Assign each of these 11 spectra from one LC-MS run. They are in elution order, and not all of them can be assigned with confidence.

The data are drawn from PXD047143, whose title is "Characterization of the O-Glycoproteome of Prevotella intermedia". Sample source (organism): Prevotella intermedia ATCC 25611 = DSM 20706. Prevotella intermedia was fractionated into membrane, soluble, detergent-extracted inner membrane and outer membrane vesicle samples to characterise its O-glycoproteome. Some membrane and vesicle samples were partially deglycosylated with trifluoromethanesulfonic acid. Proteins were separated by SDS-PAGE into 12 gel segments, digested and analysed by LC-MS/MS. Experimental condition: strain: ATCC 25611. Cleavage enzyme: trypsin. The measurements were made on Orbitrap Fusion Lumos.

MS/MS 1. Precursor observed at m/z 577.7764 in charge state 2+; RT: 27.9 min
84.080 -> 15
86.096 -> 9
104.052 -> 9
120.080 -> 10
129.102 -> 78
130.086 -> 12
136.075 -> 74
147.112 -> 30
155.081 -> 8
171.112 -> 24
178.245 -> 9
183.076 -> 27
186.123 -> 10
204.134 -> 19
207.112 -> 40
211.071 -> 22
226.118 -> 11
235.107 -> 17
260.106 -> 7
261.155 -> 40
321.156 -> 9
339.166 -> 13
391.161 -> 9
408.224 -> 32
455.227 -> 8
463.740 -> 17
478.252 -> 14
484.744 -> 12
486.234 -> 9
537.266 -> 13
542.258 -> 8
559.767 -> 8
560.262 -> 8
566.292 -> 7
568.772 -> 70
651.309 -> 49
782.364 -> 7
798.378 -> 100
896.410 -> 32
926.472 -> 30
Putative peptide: [+42.0106]-ADKFNEFGGK
Chance of being right: 0.70
Other possibilities: nothing close
Neutral mass: 1153.538 Da
Labelled peaks:
ion	m/z
imm. K-NH3	84.080
imm. F	120.080
y1-H2O	129.102
y1-NH3	130.086
y1	147.112
y2-H2O	186.123
y2	204.134
b2-H2O	211.071
y3	261.155
b3-H2O	339.166
int(FNE)	391.161
y4	408.224
y8-NH3++	455.227
y8++	463.740
b4-H2O	486.234
y5	537.266
precursor-H2O++	568.772
y6	651.309
y7	798.378
y8	926.472

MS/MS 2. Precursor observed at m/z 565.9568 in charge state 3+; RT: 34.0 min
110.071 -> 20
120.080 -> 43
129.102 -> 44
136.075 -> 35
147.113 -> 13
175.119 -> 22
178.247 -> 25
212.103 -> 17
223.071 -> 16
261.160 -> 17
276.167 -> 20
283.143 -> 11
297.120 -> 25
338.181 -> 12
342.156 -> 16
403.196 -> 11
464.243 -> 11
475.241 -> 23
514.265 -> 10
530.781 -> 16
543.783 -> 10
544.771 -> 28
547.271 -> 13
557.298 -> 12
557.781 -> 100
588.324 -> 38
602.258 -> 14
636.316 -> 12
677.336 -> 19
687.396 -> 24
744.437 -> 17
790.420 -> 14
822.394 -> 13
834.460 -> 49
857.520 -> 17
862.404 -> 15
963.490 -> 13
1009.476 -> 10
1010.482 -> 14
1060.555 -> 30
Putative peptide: QE[-18.0106]GKPNPEFVLHYR
Chance of being right: 0.85
Other possibilities: nothing close
Chemical formula: C78H114N22O21
Calculated monoisotopic mass: 1694.8529 Da
Bond coverage: 8 of 13
Neutral mass: 1694.849 Da
Order taken from the database: Q1-G3, K4-N6, P7-E8
Labelled peaks:
ion	m/z
imm. H	110.071
imm. F	120.080
imm. Y	136.075
y1	175.119
a2	212.103
b2-NH3	223.071
b3	297.120
y2	338.181
y3	475.241
y8++	530.781
y4	588.324
y5	687.396
y6	834.460
b8	862.404
b9	1009.476
y8	1060.555

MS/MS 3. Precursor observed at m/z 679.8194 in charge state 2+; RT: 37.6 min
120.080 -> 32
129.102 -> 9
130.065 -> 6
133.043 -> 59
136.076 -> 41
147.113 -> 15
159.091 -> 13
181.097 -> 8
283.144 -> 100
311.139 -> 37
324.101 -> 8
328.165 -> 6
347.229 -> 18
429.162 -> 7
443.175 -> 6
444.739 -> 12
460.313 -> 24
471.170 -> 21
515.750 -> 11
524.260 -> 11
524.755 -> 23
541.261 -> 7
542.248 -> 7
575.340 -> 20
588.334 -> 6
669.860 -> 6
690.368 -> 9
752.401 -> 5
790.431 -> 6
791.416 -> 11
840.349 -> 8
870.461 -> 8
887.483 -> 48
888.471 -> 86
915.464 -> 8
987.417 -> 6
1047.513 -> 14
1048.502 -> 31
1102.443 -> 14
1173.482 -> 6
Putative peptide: FYC[+57.0215]PTDN[+0.9840]ITVK
Chance of being right: 0.99
Other possibilities: nothing close
Chemical formula: C61H91N13O20S
Calculated monoisotopic mass: 1357.6224 Da
Bond coverage: 8 of 10
Neutral mass: 1357.624 Da
Order taken from the database: F1-Y2, T9-V10
Labelled peaks:
ion	m/z
imm. F	120.080
y1-H2O	129.102
imm. C(cam)	133.043
imm. Y	136.076
y1	147.113
a2	283.144
b2	311.139
int(YC[+57.0215])	324.101
y3	347.229
int(PTDN[+0.9840])	429.162
a3	443.175
y8++	444.739
y4	460.313
b3	471.170
y9-H2O++	515.750
y9++	524.755
int(PTDN[+0.9840]I)	542.248
y5	575.340
y6	690.368
y7	791.416
y8-H2O	870.461
y8	888.471
y9	1048.502

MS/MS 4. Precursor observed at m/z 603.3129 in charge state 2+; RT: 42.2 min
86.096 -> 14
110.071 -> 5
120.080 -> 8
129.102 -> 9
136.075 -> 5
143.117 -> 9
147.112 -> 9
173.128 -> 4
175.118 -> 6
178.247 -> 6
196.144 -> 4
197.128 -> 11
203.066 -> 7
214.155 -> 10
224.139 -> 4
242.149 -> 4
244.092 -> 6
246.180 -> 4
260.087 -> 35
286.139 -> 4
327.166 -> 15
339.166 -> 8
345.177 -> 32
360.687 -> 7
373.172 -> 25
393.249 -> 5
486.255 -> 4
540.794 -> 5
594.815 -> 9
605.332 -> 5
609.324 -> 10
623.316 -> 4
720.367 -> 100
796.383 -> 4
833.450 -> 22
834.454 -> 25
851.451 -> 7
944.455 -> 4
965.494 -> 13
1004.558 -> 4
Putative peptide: SDGIIPASE[+14.0157]FR
Chance of being right: 0.85
Other possibilities: nothing close
Chemical formula: C53H84N14O18
Calculated monoisotopic mass: 1204.6088 Da
Bond coverage: 6 of 10
Neutral mass: 1204.611 Da
Order taken from the database: S1-D2, A7-F10
Labelled peaks:
ion	m/z
imm. L/I	86.096
imm. F	120.080
y1	175.118
b2	203.066
b3	260.087
int(DGI)	286.139
a4	345.177
y6++	360.687
b4	373.172
b5	486.255
y5	623.316
y6	720.367
y7	833.450

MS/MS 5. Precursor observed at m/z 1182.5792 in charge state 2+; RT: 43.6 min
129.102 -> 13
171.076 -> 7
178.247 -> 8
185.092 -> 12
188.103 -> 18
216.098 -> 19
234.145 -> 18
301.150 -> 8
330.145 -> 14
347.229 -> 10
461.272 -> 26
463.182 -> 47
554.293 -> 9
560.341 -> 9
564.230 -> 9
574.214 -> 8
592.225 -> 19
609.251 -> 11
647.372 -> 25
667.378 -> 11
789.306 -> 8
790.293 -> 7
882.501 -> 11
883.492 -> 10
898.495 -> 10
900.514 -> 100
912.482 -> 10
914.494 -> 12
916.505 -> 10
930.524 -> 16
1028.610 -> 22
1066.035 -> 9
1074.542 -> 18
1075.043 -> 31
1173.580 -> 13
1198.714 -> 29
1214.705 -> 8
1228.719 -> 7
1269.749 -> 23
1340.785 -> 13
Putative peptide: no reliable match
Neutral mass: 2363.144 Da

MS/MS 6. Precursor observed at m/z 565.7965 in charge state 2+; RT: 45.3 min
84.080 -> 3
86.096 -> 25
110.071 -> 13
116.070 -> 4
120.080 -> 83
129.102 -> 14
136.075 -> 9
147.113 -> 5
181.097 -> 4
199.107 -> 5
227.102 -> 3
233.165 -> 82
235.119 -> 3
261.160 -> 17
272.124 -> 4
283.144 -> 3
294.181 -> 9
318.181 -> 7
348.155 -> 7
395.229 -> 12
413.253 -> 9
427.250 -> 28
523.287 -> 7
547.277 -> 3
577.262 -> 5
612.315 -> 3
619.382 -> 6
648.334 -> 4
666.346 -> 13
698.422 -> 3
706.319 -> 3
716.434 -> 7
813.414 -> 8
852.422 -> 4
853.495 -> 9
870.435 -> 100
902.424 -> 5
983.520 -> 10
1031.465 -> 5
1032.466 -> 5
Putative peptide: FLGFE[+14.0157]QTFK
Chance of being right: 0.90
Other possibilities: nothing close
Chemical formula: C56H79N11O14
Calculated monoisotopic mass: 1129.5808 Da
Bond coverage: 8 of 8
Neutral mass: 1129.578 Da
Order taken from the database: none
Labelled peaks:
ion	m/z
imm. K-NH3	84.080
imm. L/I	86.096
imm. F	120.080
y1-H2O	129.102
y1	147.113
a2	233.165
b2	261.160
int(E[+14.0157]Q)	272.124
y2	294.181
b3	318.181
int(GFE[+14.0157])	348.155
y3	395.229
y4	523.287
y5-H2O	648.334
y5	666.346
y6	813.414
y7-H2O	852.422
y7	870.435
y8	983.520

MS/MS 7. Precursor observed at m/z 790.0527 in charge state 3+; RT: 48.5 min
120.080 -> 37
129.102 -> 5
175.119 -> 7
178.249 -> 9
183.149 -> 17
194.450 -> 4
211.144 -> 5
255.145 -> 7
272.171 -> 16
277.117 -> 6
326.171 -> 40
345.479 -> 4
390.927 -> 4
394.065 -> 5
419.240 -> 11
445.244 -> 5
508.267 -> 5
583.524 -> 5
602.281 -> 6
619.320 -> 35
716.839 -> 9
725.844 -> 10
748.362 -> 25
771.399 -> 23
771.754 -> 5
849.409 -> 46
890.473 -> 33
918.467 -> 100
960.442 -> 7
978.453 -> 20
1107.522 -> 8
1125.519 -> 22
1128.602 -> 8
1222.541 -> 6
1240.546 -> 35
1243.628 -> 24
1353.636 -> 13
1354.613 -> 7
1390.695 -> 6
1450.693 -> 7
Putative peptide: IVRDETGFPLDFETEGE[+14.0157]FPR
Chance of being right: 0.85
Other possibilities: nothing close
Chemical formula: C107H158N26O35
Calculated monoisotopic mass: 2367.1383 Da
Bond coverage: 12 of 19
Neutral mass: 2367.136 Da
Order taken from the database: I1-G7, G16-E17
Labelled peaks:
ion	m/z
imm. F	120.080
y1	175.119
int(PL-CO)	183.149
int(PL)	211.144
y2-NH3	255.145
y2	272.171
int(FE)	277.117
int(PLD)	326.171
y3	419.240
b9++	508.267
int(PLDFE)	602.281
y5	619.320
y12-H2O++	716.839
y12++	725.844
y6	748.362
b7	771.399
y7	849.409
a8	890.473
b8	918.467
y8-H2O	960.442
y8	978.453
y9	1125.519
b10	1128.602
y10-H2O	1222.541
y10	1240.546
b11	1243.628
y11	1353.636
b12	1390.695
y12	1450.693

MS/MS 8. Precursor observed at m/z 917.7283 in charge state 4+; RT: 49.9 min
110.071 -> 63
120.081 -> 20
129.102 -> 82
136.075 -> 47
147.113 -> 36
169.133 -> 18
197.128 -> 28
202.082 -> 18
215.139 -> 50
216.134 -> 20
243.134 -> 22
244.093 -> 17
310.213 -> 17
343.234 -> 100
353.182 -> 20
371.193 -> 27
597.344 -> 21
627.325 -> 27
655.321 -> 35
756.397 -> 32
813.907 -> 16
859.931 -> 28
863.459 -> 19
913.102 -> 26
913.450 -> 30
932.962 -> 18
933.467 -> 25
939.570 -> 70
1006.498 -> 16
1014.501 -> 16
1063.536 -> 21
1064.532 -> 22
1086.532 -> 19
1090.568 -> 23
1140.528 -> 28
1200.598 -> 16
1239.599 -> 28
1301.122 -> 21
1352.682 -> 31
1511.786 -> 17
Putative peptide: EIQFHPTTDAILHIDFYEVNESKPIVMGVPVK isolated at M+1
Chance of being right: 0.60
Other possibilities: nothing close
Neutral mass: 3666.884 Da (M+1 peak)
Labelled peaks:
ion	m/z
imm. H	110.071
imm. F	120.081
y1-H2O	129.102
imm. Y	136.075
y1	147.113
int(VP-CO)	169.133
int(VP)	197.128
a2	215.139
int(SK)	216.134
b2	243.134
int(NE)	244.093
int(PIV)	310.213
y3	343.234
b3-H2O	353.182
b3	371.193
int(PIVMGV)	597.344
a5	627.325
b5	655.321
y9	939.570
b10	1140.528

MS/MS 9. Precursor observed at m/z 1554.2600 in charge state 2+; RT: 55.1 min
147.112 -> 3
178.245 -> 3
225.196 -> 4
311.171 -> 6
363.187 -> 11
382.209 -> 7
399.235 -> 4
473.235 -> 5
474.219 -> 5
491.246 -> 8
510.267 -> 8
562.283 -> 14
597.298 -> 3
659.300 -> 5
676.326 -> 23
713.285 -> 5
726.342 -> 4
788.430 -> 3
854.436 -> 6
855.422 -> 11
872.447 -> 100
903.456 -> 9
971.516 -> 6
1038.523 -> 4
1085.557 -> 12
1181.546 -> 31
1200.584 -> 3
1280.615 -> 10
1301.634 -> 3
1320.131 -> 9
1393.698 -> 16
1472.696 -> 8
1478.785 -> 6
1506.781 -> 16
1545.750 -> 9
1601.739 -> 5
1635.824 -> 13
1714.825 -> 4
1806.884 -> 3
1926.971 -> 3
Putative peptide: [+26.0157]-IITDYRDYDVLIEGNTDNVPVNAQSEK
Chance of being right: 0.85
Other possibilities: nothing close
Calculated monoisotopic mass: 3106.5095 Da
Bond coverage: 18 of 26
Neutral mass: 3106.505 Da
Order taken from the database: I1-D4, Y5-R6, Y8-D9, G14-N15, P20-V21, S25-E26
Labelled peaks:
ion	m/z
y1	147.112
a2	225.196
int(NVP)	311.171
y3	363.187
int(PVNA)	382.209
y4-H2O	473.235
y4-NH3	474.219
y4	491.246
int(PVNAQ)	510.267
y5	562.283
int(PVNAQS)	597.298
y6-NH3	659.300
y6	676.326
b6	788.430
y8-H2O	854.436
y8-NH3	855.422
y8	872.447
b7	903.456
y9	971.516
y10	1085.557
b9	1181.546
y11	1200.584
b10	1280.615
y12	1301.634
y23++	1320.131
b11	1393.698
y14	1472.696
a12	1478.785
b12	1506.781
precursor-NH3++	1545.750
y15	1601.739
b13	1635.824
y16	1714.825
b15	1806.884
y18	1926.971

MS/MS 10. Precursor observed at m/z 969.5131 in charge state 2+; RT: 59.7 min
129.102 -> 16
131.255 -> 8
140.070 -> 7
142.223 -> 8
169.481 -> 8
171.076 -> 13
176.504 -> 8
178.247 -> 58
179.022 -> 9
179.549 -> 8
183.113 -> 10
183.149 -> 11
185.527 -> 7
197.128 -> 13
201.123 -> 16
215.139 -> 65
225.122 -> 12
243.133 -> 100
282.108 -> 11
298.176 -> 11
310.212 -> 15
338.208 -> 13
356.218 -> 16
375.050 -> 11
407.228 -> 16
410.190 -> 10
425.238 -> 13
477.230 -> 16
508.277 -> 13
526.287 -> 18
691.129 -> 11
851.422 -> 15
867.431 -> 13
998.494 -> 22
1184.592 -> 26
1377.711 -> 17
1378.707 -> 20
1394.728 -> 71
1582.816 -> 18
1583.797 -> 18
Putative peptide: ELISTPISVFFNIDKTN
Chance of being right: 0.90
Other possibilities: nothing close
Chemical formula: C89H140N20O28
Calculated monoisotopic mass: 1937.0146 Da
Bond coverage: 7 of 16
Neutral mass: 1937.012 Da
Termini: one end was not made by the enzyme
Order taken from the database: E1-L2, S4-T5, P6-I7, S8-V9, F11-I13, D14-N17
Labelled peaks:
ion	m/z
int(IS-H2O)	183.113
int(IS)	201.123
a2	215.139
b2-H2O	225.122
b2	243.133
int(PIS)	298.176
b3-H2O	338.208
b3	356.218
b4-H2O	425.238
y4	477.230
b5-H2O	526.287
y7	851.422
y8	998.494
y10	1184.592
y12-NH3	1377.711
y12-NH3 13C	1378.707
y12	1394.728
y14	1582.816

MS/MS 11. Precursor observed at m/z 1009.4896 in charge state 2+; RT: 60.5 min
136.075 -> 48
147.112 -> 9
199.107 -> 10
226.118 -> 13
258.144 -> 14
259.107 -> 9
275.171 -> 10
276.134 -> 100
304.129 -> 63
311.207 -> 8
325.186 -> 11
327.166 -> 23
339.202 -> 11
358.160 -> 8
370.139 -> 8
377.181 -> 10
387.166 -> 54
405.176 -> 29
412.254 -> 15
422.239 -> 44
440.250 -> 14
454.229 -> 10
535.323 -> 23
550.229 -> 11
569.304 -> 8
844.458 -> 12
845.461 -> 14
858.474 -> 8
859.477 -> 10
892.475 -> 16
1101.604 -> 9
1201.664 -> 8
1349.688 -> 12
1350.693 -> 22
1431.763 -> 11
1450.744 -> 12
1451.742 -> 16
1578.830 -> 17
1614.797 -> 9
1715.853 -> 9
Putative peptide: [+26.0157]-NYTYTGTDAIDEIIFQK
Chance of being right: 0.45
Other possibilities: [+26.0157]-NYTYTGTDAIDEILFQK, 0.45
The I/L forms fit the peaks equally well.
Neutral mass: 2016.965 Da
Labelled peaks (best match):
ion	m/z
imm. Y	136.075
y1	147.112
y2-NH3	258.144
y2	275.171
a2	276.134
b2	304.129
int(IDE)	358.160
a3	377.181
b3-H2O	387.166
b3	405.176
y3	422.239
y4	535.323
b4-H2O	550.229
y7	892.475
y12	1349.688
y13	1450.744
y13 13C	1451.742